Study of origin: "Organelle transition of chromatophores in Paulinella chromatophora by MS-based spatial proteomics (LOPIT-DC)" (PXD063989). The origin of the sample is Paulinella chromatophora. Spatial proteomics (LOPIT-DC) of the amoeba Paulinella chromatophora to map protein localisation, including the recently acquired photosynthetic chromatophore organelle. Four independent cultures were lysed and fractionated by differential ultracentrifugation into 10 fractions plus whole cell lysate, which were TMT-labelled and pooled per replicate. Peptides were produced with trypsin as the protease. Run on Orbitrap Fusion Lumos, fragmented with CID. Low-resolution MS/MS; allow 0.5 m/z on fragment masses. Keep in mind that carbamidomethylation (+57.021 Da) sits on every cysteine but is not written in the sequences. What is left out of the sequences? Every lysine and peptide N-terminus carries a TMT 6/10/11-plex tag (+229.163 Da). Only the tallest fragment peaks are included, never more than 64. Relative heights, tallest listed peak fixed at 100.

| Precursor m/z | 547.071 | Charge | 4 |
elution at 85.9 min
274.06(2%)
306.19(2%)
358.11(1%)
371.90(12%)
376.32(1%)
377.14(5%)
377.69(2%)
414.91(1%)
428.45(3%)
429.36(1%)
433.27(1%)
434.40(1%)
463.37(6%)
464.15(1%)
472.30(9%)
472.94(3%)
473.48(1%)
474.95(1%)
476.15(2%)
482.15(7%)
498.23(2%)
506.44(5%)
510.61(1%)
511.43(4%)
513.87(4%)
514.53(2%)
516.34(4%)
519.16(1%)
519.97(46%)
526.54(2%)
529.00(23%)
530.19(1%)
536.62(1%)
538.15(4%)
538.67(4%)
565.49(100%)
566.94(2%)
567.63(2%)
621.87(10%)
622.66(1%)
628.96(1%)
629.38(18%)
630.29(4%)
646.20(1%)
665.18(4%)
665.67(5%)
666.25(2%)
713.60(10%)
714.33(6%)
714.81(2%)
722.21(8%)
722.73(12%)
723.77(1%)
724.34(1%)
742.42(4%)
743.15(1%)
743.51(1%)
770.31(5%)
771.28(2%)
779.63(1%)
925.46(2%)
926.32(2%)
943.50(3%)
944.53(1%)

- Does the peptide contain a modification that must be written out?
  No reportable modification.

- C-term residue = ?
  Lysine [K].

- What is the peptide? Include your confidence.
  - QASIINSLPELEREK	0.99

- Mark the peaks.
  565.49 is y7^2+; 519.97 is y11^3+ or b8-H2O^2+; 529.00 is b8^2+; 629.38 is b4; 722.73 is y10^2+; 713.60 is y10-H2O^2+; 621.87 is y8^2+; 472.30 is b7^2+; 463.37 is b7-H2O^2+; 665.67 is y9^2+; 630.29 is b4 13C; 742.42 is b5; 516.34 is b3; 943.50 is b7; 925.46 is b7-H2O; 926.32 is b7-H2O 13C; 944.53 is b7 13C

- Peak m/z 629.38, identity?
  Ion: b4. m/z: 629.38. Corresponds to the first 4 residues (QASI), charge 1+.

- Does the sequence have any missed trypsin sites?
  1, C-terminal to R13.